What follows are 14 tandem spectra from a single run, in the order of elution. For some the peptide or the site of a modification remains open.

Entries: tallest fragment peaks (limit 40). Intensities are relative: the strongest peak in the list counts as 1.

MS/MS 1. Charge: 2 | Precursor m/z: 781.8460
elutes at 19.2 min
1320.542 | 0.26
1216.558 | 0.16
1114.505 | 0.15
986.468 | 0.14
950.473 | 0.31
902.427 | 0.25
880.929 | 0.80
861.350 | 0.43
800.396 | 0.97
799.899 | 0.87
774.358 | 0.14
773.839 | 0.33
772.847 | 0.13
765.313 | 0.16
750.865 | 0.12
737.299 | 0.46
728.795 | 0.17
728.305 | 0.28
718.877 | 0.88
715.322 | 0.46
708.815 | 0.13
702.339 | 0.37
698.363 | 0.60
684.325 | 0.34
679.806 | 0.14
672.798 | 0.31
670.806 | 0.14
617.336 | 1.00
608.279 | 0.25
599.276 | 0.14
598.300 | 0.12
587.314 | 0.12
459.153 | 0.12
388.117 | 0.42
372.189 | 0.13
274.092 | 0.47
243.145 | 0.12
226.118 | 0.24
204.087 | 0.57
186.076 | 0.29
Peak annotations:
861.350 → y8
1320.542 → y12
243.145 → b2
372.189 → b3
587.314 → b5
702.339 → b6
1114.505 → b10
608.279 → b11++
679.806 → b12++
715.322 → b13++
226.118 → b2-NH3
684.325 → b6-H2O
599.276 → b11-H2O++
670.806 → b12-H2O++
772.847 → p-H2O++
What it could be: {"NKESKDPADETE[+14.0157]AD": 0.85}
Bonds covered: 8 of 13; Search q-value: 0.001; Species: Homo sapiens

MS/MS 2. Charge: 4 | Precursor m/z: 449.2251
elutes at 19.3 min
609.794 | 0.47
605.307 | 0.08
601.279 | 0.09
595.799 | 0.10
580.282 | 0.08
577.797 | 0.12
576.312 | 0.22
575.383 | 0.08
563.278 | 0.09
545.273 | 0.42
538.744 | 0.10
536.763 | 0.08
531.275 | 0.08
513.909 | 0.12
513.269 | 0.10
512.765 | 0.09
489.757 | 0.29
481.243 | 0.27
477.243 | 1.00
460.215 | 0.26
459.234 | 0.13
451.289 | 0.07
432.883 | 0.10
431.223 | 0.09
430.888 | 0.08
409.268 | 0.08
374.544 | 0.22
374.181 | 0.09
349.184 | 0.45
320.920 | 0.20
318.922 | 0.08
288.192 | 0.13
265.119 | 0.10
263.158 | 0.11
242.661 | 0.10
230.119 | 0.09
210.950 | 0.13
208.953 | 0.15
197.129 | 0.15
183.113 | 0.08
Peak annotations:
349.184 → y3
477.243 → y4
576.312 → y5
481.243 → b8++
545.273 → b9++
609.794 → b10++
459.234 → y4-H2O
460.215 → y4-NH3
230.119 → y4-H2O++
183.113 → b2-NH3
536.763 → b9-NH3++
601.279 → b10-NH3++
What it could be: {"KALSRQ[+0.9840]EM[+15.9949]QEVQSSR": 0.75, "KALSRQEM[+15.9949]Q[+0.9840]EVQSSR": 0.05}
Same sequence; the site is what is uncertain.

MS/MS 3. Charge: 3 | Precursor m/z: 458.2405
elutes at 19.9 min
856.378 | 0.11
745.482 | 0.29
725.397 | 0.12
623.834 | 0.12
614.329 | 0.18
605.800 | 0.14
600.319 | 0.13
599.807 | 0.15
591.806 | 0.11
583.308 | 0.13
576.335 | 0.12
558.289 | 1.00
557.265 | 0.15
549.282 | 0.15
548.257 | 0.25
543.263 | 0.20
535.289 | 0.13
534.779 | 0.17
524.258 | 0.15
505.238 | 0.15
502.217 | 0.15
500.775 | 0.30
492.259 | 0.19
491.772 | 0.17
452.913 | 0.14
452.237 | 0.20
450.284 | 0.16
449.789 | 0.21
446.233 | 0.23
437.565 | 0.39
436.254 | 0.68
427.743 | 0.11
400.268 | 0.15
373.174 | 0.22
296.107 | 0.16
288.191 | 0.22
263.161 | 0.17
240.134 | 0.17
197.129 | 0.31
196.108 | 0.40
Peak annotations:
436.254 → y7++
500.775 → y8++
558.289 → y9++
373.174 → b3
502.217 → b4
557.265 → b9++
427.743 → y7-NH3++
491.772 → y8-H2O++
492.259 → y8-NH3++
549.282 → y9-H2O++
240.134 → b2-H2O
548.257 → b9-H2O++
452.237 → p-H2O+++
725.397 → PQRETL internal
What it could be: {"[+27.9949]-TKDEPQRETLK": 0.30, "T[+27.9949]KDEPQRETLK": 0.10}
Same sequence; the site is what is uncertain.

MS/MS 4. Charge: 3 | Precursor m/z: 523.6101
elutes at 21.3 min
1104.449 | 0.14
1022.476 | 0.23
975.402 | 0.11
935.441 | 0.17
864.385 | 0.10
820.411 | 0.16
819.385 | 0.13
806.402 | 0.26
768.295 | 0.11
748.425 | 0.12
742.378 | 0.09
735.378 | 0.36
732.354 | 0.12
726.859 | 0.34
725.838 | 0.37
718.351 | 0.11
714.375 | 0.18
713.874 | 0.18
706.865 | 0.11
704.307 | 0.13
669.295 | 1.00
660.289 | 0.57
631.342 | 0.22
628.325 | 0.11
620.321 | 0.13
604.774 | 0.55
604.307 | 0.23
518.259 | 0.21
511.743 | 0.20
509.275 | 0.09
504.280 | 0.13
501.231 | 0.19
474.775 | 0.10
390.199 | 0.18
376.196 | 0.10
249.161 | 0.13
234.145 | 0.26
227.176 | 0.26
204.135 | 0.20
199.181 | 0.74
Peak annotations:
204.135 → y2
390.199 → y4
518.259 → y5
631.342 → y6
628.325 → y11++
706.865 → y12++
735.378 → y13++
501.231 → y5-NH3
742.378 → y7-NH3
726.859 → y13-NH3++
What it could be: {"VGR[+0.9840]RPDQQLQGEGK": 0.85}
Bonds covered: 7 of 13; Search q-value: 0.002; Species: Homo sapiens

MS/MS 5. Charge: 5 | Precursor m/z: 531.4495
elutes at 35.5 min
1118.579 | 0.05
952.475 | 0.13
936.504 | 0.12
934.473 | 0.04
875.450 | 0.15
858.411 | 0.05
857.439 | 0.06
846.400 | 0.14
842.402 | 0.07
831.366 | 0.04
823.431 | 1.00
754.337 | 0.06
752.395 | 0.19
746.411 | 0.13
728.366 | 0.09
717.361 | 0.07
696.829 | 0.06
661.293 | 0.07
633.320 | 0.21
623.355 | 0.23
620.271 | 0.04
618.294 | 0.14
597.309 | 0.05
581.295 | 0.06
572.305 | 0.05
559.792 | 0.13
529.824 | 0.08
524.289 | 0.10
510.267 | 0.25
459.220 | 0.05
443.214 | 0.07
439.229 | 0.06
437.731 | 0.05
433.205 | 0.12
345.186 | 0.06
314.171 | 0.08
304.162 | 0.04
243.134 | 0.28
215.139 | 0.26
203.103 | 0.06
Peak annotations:
437.731 → y7++
1118.579 → y9
559.792 → y9++
696.829 → y11++
754.337 → y12++
203.103 → b2
What it could be: {"TTC[+57.0215]TKTQPNLDNC[+57.0215]PFHDQPHLK with an M+1 precursor": 0.20, "TTC[+57.0215]TKTQ[+0.9840]PNLDNC[+57.0215]PFHDQPHLK": 0.20, "TTC[+57.0215]TKTQPN[+0.9840]LDNC[+57.0215]PFHDQPHLK": 0.15}

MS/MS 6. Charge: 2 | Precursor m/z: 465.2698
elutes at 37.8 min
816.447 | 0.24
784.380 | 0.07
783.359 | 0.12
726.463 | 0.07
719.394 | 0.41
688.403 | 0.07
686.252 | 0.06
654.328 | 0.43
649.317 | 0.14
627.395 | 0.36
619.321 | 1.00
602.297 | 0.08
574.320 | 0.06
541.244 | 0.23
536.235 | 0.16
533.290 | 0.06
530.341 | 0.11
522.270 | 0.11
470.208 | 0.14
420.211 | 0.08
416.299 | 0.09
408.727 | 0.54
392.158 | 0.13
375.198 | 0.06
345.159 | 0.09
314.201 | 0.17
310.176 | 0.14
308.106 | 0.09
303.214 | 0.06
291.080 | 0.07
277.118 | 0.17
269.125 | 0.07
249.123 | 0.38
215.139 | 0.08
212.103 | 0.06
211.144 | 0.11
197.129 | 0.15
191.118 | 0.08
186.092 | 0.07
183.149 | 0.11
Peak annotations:
420.211 → y4
533.290 → y5
719.394 → y7
816.447 → y8
408.727 → y8++
211.144 → b2
183.149 → a2
What it could be: {"LPVSLS[+27.9949]SAK": 0.45, "LPVSLSS[+27.9949]AK": 0.40}
Same sequence; the site is what is uncertain.
Species: Homo sapiens

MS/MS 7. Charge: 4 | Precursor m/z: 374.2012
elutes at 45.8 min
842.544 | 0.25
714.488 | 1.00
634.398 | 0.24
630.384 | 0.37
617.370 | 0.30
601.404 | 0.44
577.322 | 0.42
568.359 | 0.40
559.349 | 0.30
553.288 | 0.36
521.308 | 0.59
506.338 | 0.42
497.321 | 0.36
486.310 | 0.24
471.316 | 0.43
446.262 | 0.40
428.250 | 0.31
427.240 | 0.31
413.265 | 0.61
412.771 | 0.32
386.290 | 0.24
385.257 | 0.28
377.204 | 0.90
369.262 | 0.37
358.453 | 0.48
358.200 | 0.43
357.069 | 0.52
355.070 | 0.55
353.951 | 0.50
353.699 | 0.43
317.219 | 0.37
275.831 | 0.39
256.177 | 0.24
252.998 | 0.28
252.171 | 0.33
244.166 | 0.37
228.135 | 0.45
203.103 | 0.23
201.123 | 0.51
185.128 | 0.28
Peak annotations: -
What it could be: no reliable match

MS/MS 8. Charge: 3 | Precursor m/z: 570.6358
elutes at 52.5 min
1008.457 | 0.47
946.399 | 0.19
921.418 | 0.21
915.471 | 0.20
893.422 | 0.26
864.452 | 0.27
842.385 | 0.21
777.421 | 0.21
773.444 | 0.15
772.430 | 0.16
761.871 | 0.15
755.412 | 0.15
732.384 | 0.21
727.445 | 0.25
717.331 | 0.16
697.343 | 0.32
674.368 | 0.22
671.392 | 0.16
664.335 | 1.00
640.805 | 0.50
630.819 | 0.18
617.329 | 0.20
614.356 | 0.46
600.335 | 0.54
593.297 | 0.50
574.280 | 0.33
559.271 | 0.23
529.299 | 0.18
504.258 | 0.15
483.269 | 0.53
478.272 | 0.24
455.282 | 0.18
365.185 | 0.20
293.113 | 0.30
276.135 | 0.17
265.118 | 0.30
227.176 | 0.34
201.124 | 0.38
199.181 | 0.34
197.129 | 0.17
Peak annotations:
365.185 → y3
478.272 → y4
593.297 → y5
664.335 → y6
777.421 → y7
864.452 → y8
276.135 → b2
504.258 → b4
201.124 → y2-NH3
529.299 → y5-CH4SO
600.335 → y6-CH4SO
915.471 → b9-H2O
What it could be: {"FQR[+0.9840]AITGASLADIM[+15.9949]AK": 0.90}
Bonds covered: 8 of 15; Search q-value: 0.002; Species: Homo sapiens

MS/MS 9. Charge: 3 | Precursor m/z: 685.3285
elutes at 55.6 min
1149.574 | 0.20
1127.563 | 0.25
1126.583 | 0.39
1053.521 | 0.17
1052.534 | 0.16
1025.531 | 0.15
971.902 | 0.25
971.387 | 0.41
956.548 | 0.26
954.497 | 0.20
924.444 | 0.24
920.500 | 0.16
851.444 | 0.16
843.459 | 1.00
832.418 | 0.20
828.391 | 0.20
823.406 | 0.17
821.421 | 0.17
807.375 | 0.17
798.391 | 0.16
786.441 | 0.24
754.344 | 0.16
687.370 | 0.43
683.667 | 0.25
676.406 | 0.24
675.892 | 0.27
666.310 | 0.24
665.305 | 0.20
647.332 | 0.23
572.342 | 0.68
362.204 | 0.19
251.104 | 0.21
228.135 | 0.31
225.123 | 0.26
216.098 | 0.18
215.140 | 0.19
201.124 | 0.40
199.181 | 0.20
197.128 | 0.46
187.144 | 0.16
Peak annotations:
362.204 → y4
572.342 → y6
687.370 → y7
786.441 → y8
843.459 → y9
956.548 → y10
228.135 → b2
216.098 → ASG internal
What it could be: {"VQFQDM[+15.9949]C[+57.0215]ATIGVDPLASGK with an M+1 precursor": 0.85}
Bonds covered: 7 of 18; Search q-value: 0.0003; Species: Homo sapiens

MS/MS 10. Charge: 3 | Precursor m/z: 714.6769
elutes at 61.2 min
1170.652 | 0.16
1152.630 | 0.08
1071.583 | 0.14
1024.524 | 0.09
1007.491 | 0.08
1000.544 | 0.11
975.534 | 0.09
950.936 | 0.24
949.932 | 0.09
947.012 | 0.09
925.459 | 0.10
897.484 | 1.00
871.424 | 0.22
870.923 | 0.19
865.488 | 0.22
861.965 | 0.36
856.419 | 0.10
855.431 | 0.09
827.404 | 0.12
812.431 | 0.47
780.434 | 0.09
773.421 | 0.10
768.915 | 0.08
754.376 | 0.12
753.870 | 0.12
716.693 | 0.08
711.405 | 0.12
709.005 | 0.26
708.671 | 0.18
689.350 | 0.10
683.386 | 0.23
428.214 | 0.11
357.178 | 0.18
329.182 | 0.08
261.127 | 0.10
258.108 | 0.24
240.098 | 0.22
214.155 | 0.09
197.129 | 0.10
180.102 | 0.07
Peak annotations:
689.350 → y10++
753.870 → y11++
827.404 → y12++
870.923 → y13++
950.936 → y14++
855.431 → y6-H2O
428.214 → y6-H2O++
214.155 → a2
708.671 → p-H2O+++
709.005 → p-NH3+++
754.376 → y11++ M+1
871.424 → y13++ M+1
What it could be: {"QLC[+57.0215]SFEIYEVPW[+15.9949]ENRR": 0.35}

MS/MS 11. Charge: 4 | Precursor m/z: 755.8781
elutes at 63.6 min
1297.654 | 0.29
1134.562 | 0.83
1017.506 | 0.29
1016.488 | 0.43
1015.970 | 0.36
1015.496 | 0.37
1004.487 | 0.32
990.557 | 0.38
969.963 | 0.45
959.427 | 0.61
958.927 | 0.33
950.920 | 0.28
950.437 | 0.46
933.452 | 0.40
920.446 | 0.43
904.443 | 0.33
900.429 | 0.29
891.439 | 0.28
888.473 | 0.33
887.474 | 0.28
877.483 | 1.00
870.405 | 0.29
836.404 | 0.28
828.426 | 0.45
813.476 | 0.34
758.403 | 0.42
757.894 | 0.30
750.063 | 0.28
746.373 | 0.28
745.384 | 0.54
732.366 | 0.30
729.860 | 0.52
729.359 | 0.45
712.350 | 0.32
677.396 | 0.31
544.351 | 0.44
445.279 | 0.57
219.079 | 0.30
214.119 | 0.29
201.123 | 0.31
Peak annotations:
445.279 → y4
544.351 → y5
877.483 → y8
990.557 → y9
729.860 → b13++
959.427 → b17++
1015.970 → b18++
870.405 → b16-H2O++
950.920 → b17-NH3++
What it could be: {"IQHSITAQDHQ[+0.9840]PTPDSC[+57.0215]IISM[+15.9949]VVGQLK": 0.20, "IQHSITAQ[+0.9840]DHQPTPDSC[+57.0215]IISM[+15.9949]VVGQLK": 0.15, "IQ[+0.9840]HSITAQDHQPTPDSC[+57.0215]IISM[+15.9949]VVGQLK": 0.15}
Same sequence; the site is what is uncertain.

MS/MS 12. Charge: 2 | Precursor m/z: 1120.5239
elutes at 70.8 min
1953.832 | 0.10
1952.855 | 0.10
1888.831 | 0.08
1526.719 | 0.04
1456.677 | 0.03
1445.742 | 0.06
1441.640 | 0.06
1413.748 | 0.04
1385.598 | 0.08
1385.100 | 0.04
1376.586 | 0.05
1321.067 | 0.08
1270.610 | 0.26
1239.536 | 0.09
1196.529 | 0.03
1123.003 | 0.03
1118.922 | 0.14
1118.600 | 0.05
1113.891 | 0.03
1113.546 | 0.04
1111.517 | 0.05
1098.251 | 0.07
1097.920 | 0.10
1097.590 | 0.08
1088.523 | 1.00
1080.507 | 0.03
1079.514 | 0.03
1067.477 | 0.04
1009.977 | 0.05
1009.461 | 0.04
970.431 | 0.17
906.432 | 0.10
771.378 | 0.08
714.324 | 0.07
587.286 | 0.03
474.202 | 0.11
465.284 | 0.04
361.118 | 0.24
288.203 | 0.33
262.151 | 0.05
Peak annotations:
288.203 → y2
970.431 → y8
1526.719 → y13
714.324 → b6
1270.610 → b11
1456.677 → b13
1952.855 → b17
906.432 → y8-CH4SO
1888.831 → b17-CH4SO
1088.523 → p-CH4SO++
1111.517 → p-H2O++
What it could be: {"C[+39.9949]SVIRDSLLQDGEFSM[+15.9949]DLR": 0.35}

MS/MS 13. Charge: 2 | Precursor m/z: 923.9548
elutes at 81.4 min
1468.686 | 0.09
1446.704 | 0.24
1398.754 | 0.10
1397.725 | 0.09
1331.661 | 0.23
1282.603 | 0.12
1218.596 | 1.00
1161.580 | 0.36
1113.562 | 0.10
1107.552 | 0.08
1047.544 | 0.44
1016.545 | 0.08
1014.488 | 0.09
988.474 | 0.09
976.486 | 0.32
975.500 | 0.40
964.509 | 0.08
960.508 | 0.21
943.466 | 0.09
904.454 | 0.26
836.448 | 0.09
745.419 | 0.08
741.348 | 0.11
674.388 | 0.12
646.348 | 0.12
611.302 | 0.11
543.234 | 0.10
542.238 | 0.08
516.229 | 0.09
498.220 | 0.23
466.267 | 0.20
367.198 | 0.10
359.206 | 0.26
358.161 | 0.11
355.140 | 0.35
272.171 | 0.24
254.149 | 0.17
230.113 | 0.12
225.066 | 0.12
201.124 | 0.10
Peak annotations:
272.171 → y2
359.206 → y3
904.454 → y7
975.500 → y8
1161.580 → y9
1218.596 → y10
1331.661 → y11
1446.704 → y12
516.229 → b5
943.466 → b9
254.149 → b3-H2O
498.220 → b5-H2O
611.302 → b6-H2O
201.124 → SL internal
358.161 → LED internal
What it could be: {"ASLEDLGWADW[+31.9898]VLSPR": 0.85}
Bonds covered: 8 of 15; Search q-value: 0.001; Species: Homo sapiens

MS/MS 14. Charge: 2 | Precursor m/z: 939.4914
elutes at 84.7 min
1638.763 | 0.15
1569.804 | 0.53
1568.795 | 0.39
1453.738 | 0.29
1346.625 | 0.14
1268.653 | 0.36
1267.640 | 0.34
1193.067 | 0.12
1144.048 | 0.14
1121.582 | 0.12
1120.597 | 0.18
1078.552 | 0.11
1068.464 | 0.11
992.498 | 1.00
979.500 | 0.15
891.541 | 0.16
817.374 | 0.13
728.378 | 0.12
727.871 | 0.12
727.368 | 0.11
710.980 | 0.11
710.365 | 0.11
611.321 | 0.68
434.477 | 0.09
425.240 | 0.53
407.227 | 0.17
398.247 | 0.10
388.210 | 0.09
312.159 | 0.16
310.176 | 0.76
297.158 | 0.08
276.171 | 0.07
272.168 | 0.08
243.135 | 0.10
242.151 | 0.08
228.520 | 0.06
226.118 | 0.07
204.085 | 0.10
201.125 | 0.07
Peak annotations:
310.176 → y2
992.498 → y8
1120.597 → y9
1267.640 → y10
1453.738 → y11
727.368 → y11++
243.135 → b2
312.159 → b3
425.240 → b4
611.321 → b5
1568.795 → b13
407.227 → b4-H2O
276.171 → FK internal
727.871 → y11++ M+1
728.378 → y11++ M+2
1268.653 → y10 M+1
1569.804 → b13 M+1
What it could be: {"EIS[-18.0106]LWFKPEELVDYK": 0.75, "E[-18.0106]ISLWFKPEELVDYK": 0.10}
Same sequence; the site is what is uncertain.
Species: Homo sapiens

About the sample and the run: The specimen is from Homo sapiens. Conditioned medium collected after 18 h ± LPS, concentrated, ultracentrifuged into EV pellet and soluble fraction; SDS-PAGE, lanes cut in 3 slices, in-gel trypsin digestion; nanoLC C18 60 min gradient, Q Exactive top-10 HCD DDA. Experimental condition: health: colorectal cancer. Proteolytic enzyme: trypsin. Run on Q Exactive, fragmented with HCD.